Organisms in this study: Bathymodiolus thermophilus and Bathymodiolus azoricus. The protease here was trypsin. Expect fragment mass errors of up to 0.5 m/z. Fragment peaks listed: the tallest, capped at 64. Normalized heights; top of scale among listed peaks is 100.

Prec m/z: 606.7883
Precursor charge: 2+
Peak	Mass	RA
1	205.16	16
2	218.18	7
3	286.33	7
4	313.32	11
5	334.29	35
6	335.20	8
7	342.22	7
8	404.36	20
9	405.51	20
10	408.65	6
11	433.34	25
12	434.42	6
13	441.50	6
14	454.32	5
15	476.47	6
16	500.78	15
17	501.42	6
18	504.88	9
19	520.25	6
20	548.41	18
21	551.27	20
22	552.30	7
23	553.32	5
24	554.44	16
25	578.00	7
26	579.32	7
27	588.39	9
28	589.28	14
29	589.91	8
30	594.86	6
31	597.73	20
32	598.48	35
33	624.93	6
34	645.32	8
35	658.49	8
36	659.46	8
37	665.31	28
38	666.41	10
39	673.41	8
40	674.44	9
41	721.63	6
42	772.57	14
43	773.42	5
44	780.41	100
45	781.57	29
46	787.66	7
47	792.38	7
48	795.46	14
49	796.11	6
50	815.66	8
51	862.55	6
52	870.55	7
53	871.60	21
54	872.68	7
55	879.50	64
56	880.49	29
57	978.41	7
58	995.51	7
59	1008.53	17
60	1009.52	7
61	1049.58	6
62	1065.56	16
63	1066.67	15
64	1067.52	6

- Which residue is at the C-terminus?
  Lysine, i.e. K.

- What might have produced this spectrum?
    FGEVDNFWAK (confidence 99%)

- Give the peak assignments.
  [(218.18, "y2"), (404.36, "y3"), (551.27, "y4"), (665.31, "y5"), (780.41, "y6"), (879.50, "y7"), (1008.53, "y8"), (504.88, "y8²⁺"), (1065.56, "y9"), (205.16, "b2"), (334.29, "b3"), (433.34, "b4"), (548.41, "b5"), (995.51, "b8"), (862.55, "y7-NH3"), (645.32, "b6-NH3"), (792.38, "b7-NH3"), (978.41, "b8-NH3"), (1049.58, "b9-NH3"), (520.25, "a5"), (597.73, "parent-H2O²⁺"), (434.42, "b4 isotope"), (552.30, "y4 isotope"), (666.41, "y5 isotope"), (781.57, "y6 isotope"), (880.49, "y7 isotope"), (1009.52, "y8 isotope")]

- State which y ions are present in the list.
  y2, y3, y4, y5, y6, y7, y8 and y9.